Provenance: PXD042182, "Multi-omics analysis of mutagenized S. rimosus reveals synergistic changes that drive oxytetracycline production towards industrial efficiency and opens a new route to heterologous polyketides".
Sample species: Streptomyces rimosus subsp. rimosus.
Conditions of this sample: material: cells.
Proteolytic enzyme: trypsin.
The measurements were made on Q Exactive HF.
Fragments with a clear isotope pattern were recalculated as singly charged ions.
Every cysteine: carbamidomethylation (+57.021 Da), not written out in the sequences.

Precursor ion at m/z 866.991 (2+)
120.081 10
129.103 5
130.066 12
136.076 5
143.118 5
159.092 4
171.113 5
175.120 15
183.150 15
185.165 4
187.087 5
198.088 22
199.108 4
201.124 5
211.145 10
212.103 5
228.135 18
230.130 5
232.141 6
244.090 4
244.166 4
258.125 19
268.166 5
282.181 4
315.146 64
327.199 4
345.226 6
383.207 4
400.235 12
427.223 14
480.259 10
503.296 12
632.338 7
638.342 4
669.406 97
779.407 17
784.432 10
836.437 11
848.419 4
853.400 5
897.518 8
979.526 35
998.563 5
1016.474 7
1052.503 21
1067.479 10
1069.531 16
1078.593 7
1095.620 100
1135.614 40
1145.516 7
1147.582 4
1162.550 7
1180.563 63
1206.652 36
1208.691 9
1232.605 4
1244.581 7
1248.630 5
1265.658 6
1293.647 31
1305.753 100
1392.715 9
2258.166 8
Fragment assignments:
m/z 175.120: y1
m/z 345.226: y3
m/z 669.406: y6
m/z 784.432: y7
m/z 897.518: y8
m/z 998.563: y9
m/z 1095.620: y10
m/z 1305.753: y12
m/z 258.125: b2
m/z 315.146: b3
m/z 1078.593: y10-17
m/z 230.130: a2
m/z 143.118: int(GL-28)
m/z 171.113: int(GL)
m/z 183.150: int(LP-28)
m/z 199.108: int(PT)
m/z 211.145: int(LP)
m/z 228.135: int(QV)
m/z 268.166: int(GLP)
m/z 427.223: int(PTLD)
m/z 159.092: immonium W
Potential peptides:
1. AWGLPLPTLDPQVVAR 0.99
Mods: none
Formula: C81H129N21O21
Explained intensity: 50%
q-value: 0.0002
Protein match: Trans-acting enoyl reductase (SRIMR7_06060, A0ABY3YUJ4)
Location: 236-251
Taxon: Streptomyces rimosus
Measured neutral mass: 1731.967 Da
Order not fixed by the main ion series: A1-W2, P5-L6, P11-V13, V14-A15